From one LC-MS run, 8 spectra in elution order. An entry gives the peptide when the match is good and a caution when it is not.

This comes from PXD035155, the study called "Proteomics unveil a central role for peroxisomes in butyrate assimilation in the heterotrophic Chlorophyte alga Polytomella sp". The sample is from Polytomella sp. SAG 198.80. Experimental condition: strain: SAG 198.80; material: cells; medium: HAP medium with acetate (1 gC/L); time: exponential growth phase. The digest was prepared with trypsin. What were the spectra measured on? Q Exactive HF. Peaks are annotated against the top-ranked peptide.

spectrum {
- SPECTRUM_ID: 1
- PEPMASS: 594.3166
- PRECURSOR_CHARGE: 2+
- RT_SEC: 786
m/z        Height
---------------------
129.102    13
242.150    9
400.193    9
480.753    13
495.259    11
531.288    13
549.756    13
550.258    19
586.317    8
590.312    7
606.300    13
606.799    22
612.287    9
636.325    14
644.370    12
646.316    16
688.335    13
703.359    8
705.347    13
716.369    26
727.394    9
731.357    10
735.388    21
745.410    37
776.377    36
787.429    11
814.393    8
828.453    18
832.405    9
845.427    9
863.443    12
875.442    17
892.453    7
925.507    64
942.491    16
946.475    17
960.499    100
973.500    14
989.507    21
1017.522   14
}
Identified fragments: 590.312 (y6), 705.347 (y7), 776.377 (y8), 875.442 (y9), 946.475 (y10), 1017.522 (y11), 242.150 (b3), 129.102 (y1-H2O)
Putative peptide: AVAAVADATEAAK (firm)
Mods: none
Formula: C50H86N14O19
Error: -0.6 ppm
Protein match: Uncharacterized protein (PPAR00522_LOCUS14243, A0A7S0V7T3)
Position in protein: 290-302
Order not shown by the fragments: A1-V2, A8-K13

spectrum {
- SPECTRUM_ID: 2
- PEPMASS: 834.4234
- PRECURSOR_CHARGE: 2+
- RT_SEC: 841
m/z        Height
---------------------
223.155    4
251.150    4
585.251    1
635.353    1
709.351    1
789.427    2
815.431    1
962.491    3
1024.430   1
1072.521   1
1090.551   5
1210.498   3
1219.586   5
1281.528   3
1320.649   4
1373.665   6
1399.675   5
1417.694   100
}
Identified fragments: 635.353 (y5), 962.491 (y8), 1090.551 (y9), 1219.586 (y10), 1320.649 (y11), 1417.694 (y12), 709.351 (y12²⁺), 251.150 (b2), 815.431 (y7-H2O), 1399.675 (y12-H2O), 223.155 (a2), 585.251 (int PTEQE)
Putative peptide: HLPTEQEPTPTVYR (good)
Mods: none
Formula: C74H114N20O24
Error: +0.5 ppm
Protein match: 60S ribosomal protein L18a (PPAR00522_LOCUS14045, A0A7S0YJ75)
Position in protein: 18-31
Order not shown by the fragments: H1-L2, E7-T9, P10-R14

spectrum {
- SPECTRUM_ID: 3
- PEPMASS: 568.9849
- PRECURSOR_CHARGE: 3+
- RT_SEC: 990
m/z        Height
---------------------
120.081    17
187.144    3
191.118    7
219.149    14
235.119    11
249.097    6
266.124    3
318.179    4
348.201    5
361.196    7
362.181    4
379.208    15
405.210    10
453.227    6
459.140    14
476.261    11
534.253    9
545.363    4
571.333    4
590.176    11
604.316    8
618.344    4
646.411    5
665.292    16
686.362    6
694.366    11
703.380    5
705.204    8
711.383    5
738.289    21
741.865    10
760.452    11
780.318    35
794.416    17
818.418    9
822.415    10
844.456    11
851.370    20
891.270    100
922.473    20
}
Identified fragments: 545.363 (y5), 646.411 (y6), 760.452 (y7), 266.124 (b2), 379.208 (b3), 476.261 (b4), 703.380 (b6), 249.097 (b2-NH3), 361.196 (b3-H2O), 362.181 (b3-NH3), 571.333 (b5-H2O), 686.362 (b6-NH3)
Putative peptide: QHIPLNNQNTSLVVK (firm)
Mods: none
Formula: C74H125N23O23
Error: +0.6 ppm
Protein match: Uncharacterized protein (PPAR00522_LOCUS1152, A0A7S0UJV7)
Position in protein: 91-105
Order not shown by the fragments: Q1-H2, L5-N6, N7-Q8, S11-K15

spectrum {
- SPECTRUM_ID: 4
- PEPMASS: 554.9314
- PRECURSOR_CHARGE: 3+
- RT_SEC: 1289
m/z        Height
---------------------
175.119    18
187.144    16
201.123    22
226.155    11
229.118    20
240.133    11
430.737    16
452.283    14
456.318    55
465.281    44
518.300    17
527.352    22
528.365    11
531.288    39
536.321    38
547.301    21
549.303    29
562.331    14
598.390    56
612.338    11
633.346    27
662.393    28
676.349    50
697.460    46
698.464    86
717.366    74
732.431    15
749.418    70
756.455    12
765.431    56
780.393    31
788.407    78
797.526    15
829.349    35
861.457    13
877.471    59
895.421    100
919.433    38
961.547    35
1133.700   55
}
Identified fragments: 547.301 (y5), 676.349 (y6), 201.123 (y4-NH3²⁺)
Putative peptide: QGDQSQETIEEAISK (tentative)

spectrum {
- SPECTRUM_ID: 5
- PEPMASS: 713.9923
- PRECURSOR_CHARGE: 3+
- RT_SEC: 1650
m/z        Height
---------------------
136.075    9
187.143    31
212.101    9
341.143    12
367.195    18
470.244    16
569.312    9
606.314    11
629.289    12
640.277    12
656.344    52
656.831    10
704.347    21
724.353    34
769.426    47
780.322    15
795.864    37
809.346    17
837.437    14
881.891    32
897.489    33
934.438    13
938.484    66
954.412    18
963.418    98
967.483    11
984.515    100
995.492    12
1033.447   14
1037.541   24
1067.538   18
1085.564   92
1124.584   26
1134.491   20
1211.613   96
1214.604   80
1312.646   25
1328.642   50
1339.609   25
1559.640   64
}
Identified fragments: 367.195 (y3), 629.289 (y5), 795.864 (y13²⁺), 881.891 (y15²⁺), 963.418 (y16²⁺), 954.412 (y16-H2O²⁺), 187.143 (a2), 136.075 (Imm-Y)
Putative peptide: TIYGDHDRFAATYFDGYK (good)
Mods: none
Formula: C99H134N24O30
Error: -6.9 ppm
Protein match: Acetyl-coenzyme A synthetase (PPAR00522_LOCUS11893, A0A6U0VSC6)
Position in protein: 498-515
Order not shown by the fragments: T1-I2, G4-D5, H6-Y13, F14-D15, G16-K18

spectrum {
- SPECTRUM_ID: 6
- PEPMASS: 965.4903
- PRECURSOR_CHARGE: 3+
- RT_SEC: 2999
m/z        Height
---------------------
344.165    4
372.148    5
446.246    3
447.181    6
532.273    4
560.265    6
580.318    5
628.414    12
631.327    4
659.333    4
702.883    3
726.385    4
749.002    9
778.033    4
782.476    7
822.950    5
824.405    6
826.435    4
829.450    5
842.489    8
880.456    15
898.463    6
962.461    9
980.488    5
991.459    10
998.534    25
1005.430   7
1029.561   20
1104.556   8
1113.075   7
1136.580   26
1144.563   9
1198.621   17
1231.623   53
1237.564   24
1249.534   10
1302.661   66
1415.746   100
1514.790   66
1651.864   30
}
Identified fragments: 628.414 (y5), 1029.561 (y9), 1231.623 (y11), 1302.661 (y12), 1415.746 (y13), 1514.790 (y14), 1651.864 (y15), 826.435 (y15²⁺), 1113.075 (y20²⁺), 372.148 (b4), 1104.556 (y20-NH3²⁺), 580.318 (int PFVHV)
Putative peptide: GANEQGIETPFVHVIASDTNADNLILR (good)
Mods: none
Formula: C125H200N36O43
Error: -2.7 ppm
Protein match: DNA-directed RNA polymerase subunit (PPAR00522_LOCUS7876, A0A7S0YI02)
Position in protein: 1226-1252
Order not shown by the fragments: G1-E4, Q5-I7, E8-V12, S17-D18, T19-D22, N23-R27

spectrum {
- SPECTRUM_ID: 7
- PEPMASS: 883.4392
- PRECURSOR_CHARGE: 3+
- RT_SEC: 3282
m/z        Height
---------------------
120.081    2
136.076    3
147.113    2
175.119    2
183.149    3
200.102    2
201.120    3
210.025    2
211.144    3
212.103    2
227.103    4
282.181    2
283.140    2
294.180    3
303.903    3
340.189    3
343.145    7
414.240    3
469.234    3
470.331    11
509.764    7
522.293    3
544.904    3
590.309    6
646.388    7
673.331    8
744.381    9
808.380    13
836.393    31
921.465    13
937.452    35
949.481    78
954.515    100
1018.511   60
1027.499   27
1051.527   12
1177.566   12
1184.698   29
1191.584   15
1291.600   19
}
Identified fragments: 175.119 (y1), 590.309 (y5), 808.380 (y7), 921.465 (y8), 1018.511 (y9), 509.764 (y9²⁺), 673.331 (b7), 836.393 (b8), 949.481 (b9), 1177.566 (b11), 1291.600 (b12), 744.381 (y7-CH4SO), 954.515 (y9-CH4SO), 283.140 (b3-H2O), 183.149 (int LP-CO), 211.144 (int LP), 212.103 (int NP), 227.103 (int PE), 282.181 (int PIA), 340.189 (int PEL), 343.145 (int PMN), 136.076 (Imm-Y)
Putative peptide: KGDAVAMYLPMNPELPIAM(ox)LAC(cam)AR (good)
Mods: oxidation on M19 and carbamidomethylation on C22
Formula: C115H190N30O33S4
Error: -1.4 ppm
Protein match: Acetyl-coenzyme A synthetase (PPAR00522_LOCUS11893, A0A6U0VSC6)
Position in protein: 146-169
Order not shown by the fragments: K1-M7, P10-M11, P13-L15, A18-M19, L20-A23

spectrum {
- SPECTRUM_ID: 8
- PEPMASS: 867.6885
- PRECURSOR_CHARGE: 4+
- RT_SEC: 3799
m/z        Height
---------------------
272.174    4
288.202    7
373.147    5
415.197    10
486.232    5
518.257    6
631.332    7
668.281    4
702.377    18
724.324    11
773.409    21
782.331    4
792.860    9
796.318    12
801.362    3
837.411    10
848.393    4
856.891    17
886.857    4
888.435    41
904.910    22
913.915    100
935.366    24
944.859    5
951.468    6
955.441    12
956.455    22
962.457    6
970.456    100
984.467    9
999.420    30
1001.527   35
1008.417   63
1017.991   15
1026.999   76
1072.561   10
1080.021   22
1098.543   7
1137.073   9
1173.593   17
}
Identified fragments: 288.202 (y2), 518.257 (y4), 631.332 (y5), 702.377 (y6), 773.409 (y7), 888.435 (y8), 1001.527 (y9), 1072.561 (y10), 1173.593 (y11), 955.441 (b8), 792.860 (b13²⁺), 856.891 (b14²⁺), 913.915 (b15²⁺), 970.456 (b16²⁺), 1026.999 (b17²⁺), 1098.543 (b29³⁺), 848.393 (b14-NH3²⁺), 904.910 (b15-H2O²⁺), 1017.991 (b17-H2O²⁺)
Putative peptide: ELTDQRPDLHSEYQNLLLETALDAALDDIR (firm)
Mods: none
Formula: C149H239N41O54
Error: +0.9 ppm
Protein match: Uncharacterized protein (PPAR00522_LOCUS2402, A0A7S0UT38)
Position in protein: 73-102
Order not shown by the fragments: E1-D8, L9-Y13, L18-E19